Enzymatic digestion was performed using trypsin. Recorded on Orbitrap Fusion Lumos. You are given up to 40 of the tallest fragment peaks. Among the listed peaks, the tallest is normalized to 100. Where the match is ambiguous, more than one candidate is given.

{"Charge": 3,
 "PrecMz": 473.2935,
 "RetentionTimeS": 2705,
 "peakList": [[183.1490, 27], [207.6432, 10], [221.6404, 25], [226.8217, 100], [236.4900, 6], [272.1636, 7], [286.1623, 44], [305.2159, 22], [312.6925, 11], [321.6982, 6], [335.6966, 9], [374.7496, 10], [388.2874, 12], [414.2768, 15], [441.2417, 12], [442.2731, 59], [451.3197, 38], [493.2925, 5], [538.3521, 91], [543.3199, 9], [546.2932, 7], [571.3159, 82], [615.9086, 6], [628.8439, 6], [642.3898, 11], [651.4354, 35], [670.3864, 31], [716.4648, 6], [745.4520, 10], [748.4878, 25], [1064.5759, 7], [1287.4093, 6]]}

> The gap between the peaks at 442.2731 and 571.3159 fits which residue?
A residue mass of 129.0426, that of glutamate (E), matches the observed gap of 129.0428.

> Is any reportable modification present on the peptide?
Yes, report a TMTpro tag on the N-terminus and a TMTpro tag on K7.

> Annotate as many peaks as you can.
b1^2+ = 221.6404, b2^2+ = 286.1623, tag ion = 305.2159, b3^2+ = 335.6966, y4^2+ = 374.7496, a1 = 414.2768, b1 = 442.2731, y1 = 451.3197, y2 = 538.3521, a2 = 543.3199, b2 = 571.3159, a3 = 642.3898, y3 = 651.4354, b3 = 670.3864, y4 = 748.4878

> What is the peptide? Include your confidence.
{"[+304.2071]-HEVPLSK[+304.2071]": "firm, 99%"}

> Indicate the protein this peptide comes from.
DUF2007 domain-containing protein (Bd2782, Q6MJJ5), residues 125 to 131.